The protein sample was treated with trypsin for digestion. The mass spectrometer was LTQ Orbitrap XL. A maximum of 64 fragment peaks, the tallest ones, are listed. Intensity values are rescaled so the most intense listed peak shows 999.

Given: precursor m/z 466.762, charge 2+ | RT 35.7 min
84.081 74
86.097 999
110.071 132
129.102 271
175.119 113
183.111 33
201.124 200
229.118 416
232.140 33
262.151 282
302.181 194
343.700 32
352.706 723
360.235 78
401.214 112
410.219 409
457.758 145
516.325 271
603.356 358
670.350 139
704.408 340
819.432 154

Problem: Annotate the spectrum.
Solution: y1 +R at 175.12, y2 +G at 232.14, y3 +K at 360.24, y5 +GV at 516.33, y6 +S at 603.36, y6^2 at 302.18, y7 +T at 704.41, y7^2 at 352.71, y8 +D at 819.43, y8^2 at 410.22, b2 +LD at 229.12, y7-18^2 at 343.70, y8-18^2 at 401.21, a2 at 201.12, precursor-18^2 at 457.76, imm. K-17 at 84.08, imm. L/I at 86.10

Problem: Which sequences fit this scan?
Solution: LDTSGVKGR [99%]

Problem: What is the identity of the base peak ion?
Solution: m/z 86.097: imm. L/I, the immonium ion of leucine or isoleucine.